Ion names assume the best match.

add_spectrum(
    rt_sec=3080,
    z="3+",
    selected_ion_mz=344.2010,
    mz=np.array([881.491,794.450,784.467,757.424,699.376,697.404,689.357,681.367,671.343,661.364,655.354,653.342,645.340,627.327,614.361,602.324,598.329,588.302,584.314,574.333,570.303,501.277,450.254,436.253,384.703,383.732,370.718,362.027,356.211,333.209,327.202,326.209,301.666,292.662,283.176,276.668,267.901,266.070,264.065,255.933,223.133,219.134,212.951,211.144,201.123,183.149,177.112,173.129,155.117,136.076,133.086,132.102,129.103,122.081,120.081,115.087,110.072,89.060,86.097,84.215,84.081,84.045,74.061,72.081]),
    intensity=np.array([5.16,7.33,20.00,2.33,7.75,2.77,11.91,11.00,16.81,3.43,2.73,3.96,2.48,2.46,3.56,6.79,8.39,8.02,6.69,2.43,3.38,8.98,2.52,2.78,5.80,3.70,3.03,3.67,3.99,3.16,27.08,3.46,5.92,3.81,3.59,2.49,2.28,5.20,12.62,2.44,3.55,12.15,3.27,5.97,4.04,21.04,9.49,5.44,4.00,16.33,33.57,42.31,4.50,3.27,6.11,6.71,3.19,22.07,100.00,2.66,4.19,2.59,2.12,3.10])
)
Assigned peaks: 132.102 y1 +L, 219.134 y2 +S, 645.340 y6, 501.277 b4, 602.324 b5 +T, 301.666 b5 2+, 699.376 b6 +P, 450.254 b8 2+ +LS, 201.123 y2-H2O, 627.327 y6-H2O, 584.314 b5-H2O, 292.662 b5-H2O 2+, 681.367 b6-H2O, 794.450 b7-H2O, 574.333 a5, 183.149 internal PL-CO, 211.144 internal PL, 74.061 immonium T, 84.081 immonium K-NH3, 86.097 immonium L/I
Proposed peptide: RTKDTPLSL (prob. 0.99)
Precursor error: -0.7 ppm
Explained intensity: 46%
Bond coverage: 6 of 8
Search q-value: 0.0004
Measured neutral mass: 1029.581 Da
Residues the ladder does not order: R1-K3

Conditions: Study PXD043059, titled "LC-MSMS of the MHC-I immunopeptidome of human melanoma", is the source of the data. The analysed material came from Homo sapiens. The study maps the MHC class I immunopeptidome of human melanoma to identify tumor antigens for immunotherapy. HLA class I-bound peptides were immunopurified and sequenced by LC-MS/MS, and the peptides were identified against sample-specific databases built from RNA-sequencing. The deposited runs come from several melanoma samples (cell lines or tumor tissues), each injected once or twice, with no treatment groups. The spectra come from peptides that were not subjected to protease digestion. Instrument used: orbitrap.